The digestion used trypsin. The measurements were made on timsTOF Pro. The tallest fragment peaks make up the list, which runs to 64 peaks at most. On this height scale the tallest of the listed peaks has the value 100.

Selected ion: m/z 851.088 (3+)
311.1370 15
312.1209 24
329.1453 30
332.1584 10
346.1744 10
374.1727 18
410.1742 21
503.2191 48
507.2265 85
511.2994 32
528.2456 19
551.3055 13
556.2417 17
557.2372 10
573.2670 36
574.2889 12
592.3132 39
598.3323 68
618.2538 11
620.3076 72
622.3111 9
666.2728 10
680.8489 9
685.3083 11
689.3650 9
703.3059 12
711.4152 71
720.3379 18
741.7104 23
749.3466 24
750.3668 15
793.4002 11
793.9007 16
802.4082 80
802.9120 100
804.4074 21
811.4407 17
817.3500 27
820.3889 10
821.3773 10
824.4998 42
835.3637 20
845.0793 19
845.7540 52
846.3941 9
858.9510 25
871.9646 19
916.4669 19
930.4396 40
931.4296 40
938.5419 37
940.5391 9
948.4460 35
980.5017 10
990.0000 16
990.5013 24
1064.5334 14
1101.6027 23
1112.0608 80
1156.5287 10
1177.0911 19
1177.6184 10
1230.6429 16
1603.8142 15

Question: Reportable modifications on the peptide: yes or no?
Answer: Modifications to report: none.

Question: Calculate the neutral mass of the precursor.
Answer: (m/z − 1.00728) × 3 = 2550.242 Da.

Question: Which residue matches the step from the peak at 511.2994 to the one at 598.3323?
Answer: Spacing 87.0329 -> serine (S), residue mass 87.0320.

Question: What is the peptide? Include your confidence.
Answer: {"QAEPFFDIPEFEYNILSNHLK": 0.99}

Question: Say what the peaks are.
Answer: 511.2994 -> y4; 598.3323 -> y5; 711.4152 -> y6; 824.4998 -> y7; 938.5419 -> y8; 1101.6027 -> y9; 551.3055 -> y9++; 1230.6429 -> y10; 689.3650 -> y11++; 1603.8142 -> y13; 802.4082 -> y13++; 858.9510 -> y14++; 916.4669 -> y15++; 990.0000 -> y16++; 1112.0608 -> y18++; 741.7104 -> y18+++; 329.1453 -> b3; 573.2670 -> b5; 720.3379 -> b6; 835.3637 -> b7; 948.4460 -> b8; 680.8489 -> y11-NH3++; 793.4002 -> y13-H2O++; 793.9007 -> y13-NH3++; 311.1370 -> b3-H2O; 312.1209 -> b3-NH3; 556.2417 -> b5-NH3; 703.3059 -> b6-NH3; 817.3500 -> b7-H2O; 930.4396 -> b8-H2O; 1156.5287 -> b10-H2O; 845.0793 -> prec-H2O+++; 374.1727 -> internal EPF; 410.1742 -> internal FFD; 507.2265 -> internal PFFD; 620.3076 -> internal PFFDI; 666.2728 -> internal PEFEY; 802.9120 -> y13++ 13C; 990.5013 -> y16++ 13C